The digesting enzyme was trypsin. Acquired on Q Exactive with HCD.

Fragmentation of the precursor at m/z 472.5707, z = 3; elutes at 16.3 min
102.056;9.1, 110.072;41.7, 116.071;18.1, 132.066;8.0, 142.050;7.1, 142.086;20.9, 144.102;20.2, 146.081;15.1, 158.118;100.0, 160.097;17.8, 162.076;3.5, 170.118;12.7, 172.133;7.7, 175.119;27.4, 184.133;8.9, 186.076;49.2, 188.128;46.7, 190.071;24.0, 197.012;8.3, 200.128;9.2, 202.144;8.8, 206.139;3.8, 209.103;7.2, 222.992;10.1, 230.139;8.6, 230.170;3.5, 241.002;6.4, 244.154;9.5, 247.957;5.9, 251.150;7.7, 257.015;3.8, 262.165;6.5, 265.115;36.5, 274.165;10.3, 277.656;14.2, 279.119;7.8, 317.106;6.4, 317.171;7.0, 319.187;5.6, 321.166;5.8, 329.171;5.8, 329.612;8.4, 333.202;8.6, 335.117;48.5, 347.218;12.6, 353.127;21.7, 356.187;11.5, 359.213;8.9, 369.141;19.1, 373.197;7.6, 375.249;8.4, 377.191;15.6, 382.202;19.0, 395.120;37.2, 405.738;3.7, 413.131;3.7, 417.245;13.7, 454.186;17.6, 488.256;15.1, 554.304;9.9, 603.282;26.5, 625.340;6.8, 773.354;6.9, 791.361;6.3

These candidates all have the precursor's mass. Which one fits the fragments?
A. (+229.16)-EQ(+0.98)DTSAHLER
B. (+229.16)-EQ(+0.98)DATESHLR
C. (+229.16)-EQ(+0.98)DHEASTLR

Answer: A

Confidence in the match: 0.99
Explained peaks: {"175.119": "y1", "417.245": "y3", "554.304": "y4", "277.656": "y4²⁺", "625.340": "y5", "359.213": "b1", "488.256": "b2", "603.282": "b3", "791.361": "b5", "773.354": "b5-H2O", "102.056": "Imm-E", "110.072": "Imm-H", "230.170": "whole tag"}